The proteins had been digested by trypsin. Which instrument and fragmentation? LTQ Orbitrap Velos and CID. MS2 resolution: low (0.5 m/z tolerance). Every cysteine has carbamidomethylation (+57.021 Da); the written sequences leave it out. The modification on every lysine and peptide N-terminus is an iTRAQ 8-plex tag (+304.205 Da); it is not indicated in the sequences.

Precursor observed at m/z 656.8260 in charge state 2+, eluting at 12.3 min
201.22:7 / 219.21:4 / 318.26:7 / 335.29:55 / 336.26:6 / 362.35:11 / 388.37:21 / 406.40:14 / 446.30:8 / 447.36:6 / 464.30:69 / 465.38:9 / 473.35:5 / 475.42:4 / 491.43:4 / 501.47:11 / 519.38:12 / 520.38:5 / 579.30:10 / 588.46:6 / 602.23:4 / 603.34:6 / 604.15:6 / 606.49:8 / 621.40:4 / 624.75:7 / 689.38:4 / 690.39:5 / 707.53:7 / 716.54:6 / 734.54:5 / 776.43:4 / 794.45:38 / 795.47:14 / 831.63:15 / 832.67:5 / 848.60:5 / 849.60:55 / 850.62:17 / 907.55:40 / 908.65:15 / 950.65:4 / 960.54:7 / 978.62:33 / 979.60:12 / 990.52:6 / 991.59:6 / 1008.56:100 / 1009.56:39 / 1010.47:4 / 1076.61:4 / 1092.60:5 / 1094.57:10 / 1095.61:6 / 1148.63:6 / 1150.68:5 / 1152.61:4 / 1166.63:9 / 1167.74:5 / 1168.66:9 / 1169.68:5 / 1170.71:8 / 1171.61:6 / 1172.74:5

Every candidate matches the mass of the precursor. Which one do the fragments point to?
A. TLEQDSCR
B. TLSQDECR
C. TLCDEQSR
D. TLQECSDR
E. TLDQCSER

Option B.

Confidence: very strong, 99%
Marked peaks: 318.26 [y2-NH3] | 335.29 [y2] | 406.40 [b1] | 446.30 [y3-H2O] | 464.30 [y3] | 465.38 [y3 isotope] | 491.43 [a2] | 501.47 [b2-H2O] | 519.38 [b2] | 520.38 [b2 isotope] | 579.30 [y4] | 588.46 [b3-H2O] | 606.49 [b3] | 689.38 [y5-H2O] | 690.39 [y5-NH3] | 707.53 [y5] | 716.54 [b4-H2O] | 734.54 [b4] | 776.43 [y6-H2O] | 794.45 [y6] | 795.47 [y6 isotope] | 831.63 [b5-H2O] | 849.60 [b5] | 850.62 [b5 isotope] | 907.55 [y7] | 908.65 [y7 isotope] | 950.65 [a6] | 960.54 [b6-H2O] | 978.62 [b6] | 979.60 [b6 isotope]